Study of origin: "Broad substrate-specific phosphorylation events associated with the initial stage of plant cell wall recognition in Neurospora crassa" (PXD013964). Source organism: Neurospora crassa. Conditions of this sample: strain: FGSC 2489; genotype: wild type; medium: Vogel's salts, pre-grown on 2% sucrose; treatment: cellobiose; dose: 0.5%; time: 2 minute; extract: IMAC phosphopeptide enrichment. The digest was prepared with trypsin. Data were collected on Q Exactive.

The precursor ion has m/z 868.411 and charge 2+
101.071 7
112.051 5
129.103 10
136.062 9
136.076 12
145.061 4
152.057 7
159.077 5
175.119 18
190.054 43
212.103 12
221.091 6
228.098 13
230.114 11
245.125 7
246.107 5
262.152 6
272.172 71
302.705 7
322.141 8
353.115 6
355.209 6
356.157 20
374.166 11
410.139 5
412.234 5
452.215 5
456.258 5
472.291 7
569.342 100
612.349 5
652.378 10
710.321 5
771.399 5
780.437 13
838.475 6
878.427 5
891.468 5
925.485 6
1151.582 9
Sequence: SGTQIDQQGAT[+79.9663]PPLSR
Assignment confidence: 90%
Backbone bonds with an ion: 8 of 15
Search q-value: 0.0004
Order not shown by the fragments: S1-G2, I5-Q8, G9-T11, P13-L14
Marked peaks:
imm(Q): 101.07
b2: 145.06
internal GT: 159.08
y1: 175.12
internal TQ-H2O: 212.10
b3-H2O: 228.10
internal TQ: 230.11
y2-NH3: 245.13
b3: 246.11
y2: 262.15
b4-H2O: 356.16
b4: 374.17
y4: 472.29
y5: 569.34
y6-H3PO4: 652.38
y8-H3PO4: 780.44
y8: 878.43
y11-H3PO4: 1151.58